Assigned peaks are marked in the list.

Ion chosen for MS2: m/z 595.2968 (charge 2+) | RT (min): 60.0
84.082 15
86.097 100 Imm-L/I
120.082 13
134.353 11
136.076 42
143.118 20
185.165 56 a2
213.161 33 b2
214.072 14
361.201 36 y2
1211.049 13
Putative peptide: IVAVDTDDWR, 0.60
Neutral mass: 1188.579 Da

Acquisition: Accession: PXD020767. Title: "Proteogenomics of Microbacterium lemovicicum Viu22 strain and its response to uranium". The sample analysed here came from Microbacterium sp. LEw-1055. Sample conditions: strain: Viu22. The protease here was trypsin. Note that the instrument was Q Exactive HF.